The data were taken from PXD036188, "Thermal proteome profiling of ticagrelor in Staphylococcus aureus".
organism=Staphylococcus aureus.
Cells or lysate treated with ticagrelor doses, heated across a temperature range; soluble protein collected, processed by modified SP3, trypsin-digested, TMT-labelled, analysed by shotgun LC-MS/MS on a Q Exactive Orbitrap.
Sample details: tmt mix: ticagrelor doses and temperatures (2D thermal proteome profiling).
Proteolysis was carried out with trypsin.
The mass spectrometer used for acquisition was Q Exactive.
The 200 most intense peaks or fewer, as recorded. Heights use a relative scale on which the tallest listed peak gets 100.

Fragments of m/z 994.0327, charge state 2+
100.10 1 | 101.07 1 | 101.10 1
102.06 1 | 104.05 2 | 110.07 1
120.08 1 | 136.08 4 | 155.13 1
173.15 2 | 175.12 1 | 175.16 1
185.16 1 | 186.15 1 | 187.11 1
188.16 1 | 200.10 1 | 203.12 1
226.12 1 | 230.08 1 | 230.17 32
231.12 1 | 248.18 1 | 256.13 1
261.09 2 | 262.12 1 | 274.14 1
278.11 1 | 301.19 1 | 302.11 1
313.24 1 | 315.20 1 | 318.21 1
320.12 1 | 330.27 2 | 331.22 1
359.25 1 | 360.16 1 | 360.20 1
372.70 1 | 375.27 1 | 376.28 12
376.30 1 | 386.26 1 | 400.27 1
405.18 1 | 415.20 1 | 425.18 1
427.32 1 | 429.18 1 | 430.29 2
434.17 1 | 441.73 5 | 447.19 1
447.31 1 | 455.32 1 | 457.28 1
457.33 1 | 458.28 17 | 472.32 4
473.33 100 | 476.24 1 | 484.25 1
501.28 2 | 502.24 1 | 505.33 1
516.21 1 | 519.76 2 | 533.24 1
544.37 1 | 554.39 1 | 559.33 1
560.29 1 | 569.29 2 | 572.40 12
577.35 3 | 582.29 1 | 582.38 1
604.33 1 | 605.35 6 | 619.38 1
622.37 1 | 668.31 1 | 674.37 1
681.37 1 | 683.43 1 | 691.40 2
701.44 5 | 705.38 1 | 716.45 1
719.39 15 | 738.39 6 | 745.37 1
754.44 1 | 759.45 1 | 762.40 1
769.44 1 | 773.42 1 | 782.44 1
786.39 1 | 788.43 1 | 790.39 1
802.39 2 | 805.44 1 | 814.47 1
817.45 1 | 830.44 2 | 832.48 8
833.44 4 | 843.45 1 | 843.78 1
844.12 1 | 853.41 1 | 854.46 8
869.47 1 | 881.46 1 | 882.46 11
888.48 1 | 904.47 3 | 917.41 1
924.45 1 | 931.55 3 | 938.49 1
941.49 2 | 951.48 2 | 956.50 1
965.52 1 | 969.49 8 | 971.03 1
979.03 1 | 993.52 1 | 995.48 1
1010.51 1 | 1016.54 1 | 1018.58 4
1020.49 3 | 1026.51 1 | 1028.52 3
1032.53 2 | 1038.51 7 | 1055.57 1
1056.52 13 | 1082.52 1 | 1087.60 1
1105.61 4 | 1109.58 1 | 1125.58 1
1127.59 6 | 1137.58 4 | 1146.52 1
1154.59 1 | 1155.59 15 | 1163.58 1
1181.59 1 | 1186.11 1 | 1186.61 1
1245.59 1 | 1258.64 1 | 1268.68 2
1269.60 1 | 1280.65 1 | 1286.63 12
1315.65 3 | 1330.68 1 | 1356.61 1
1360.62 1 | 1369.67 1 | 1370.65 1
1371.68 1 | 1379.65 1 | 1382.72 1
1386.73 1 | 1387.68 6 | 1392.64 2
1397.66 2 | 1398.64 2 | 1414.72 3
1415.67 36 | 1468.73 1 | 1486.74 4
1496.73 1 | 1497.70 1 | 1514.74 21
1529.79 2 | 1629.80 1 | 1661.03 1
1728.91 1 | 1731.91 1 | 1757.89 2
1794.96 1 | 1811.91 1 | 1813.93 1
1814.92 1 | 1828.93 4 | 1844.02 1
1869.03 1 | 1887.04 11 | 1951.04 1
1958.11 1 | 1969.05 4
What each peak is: y1 = 376.28 | y2 = 473.33 | y3 = 572.40 | y4 = 701.44 | y5 = 832.48 | y6 = 931.55 | y7 = 1018.58 | y8 = 1105.61 | y9 = 1268.68 | y10 = 1382.72 | y11 = 1529.79 | b1 = 458.28 | b2 = 605.35 | b3 = 719.39 | b4 = 882.46 | b5 = 969.49 | b6 = 1056.52 | b7 = 1155.59 | b8 = 1286.63 | b9 = 1415.67 | b10 = 1514.74 | y1-NH3 = 359.25 | y2-H2O = 455.32 | y3-H2O = 554.39 | y4-H2O = 683.43 | y5-H2O = 814.47 | y7-NH3 2+ = 501.28 | y8-H2O = 1087.60 | b5-H2O = 951.48 | b6-H2O = 1038.51 | b6-H2O 2+ = 519.76 | b7-H2O = 1137.58 | b7-H2O 2+ = 569.29 | b8-NH3 = 1269.60 | b9-H2O = 1397.66 | b9-NH3 = 1398.64 | b10-H2O = 1496.73 | b10-NH3 = 1497.70 | a1 = 430.29 | a2 = 577.35 | a3 = 691.40 | a4 = 854.46 | a5 = 941.49 | a6 = 1028.52 | a7 = 1127.59 | a8 = 1258.64 | a9 = 1387.68 | a10 = 1486.74 | SV internal = 187.11 | VM-CO internal = 203.12 | VM internal = 231.12 | SSV-H2O internal = 256.13 | ME internal = 261.09 | FN internal = 262.12 | SSV internal = 274.14 | NY internal = 278.11 | VME internal = 360.16 | SSVM internal = 405.18 | FNY internal = 425.18 | SVME internal = 447.19 | immonium E = 102.06 | immonium M = 104.05 | immonium F = 120.08 | immonium Y = 136.08 | whole tag = 230.17
Ranked matches:
- (+229.16)-K(+100.02)FNYSSVMEVPK(+229.16) | very likely, 90%
Calculated monoisotopic mass: 1986.0538 Da | Precursor mass error: -1.5 ppm | Cleavages seen: 11 of 11 | Precursor neutral mass: 1986.051 Da | Order taken from the database: none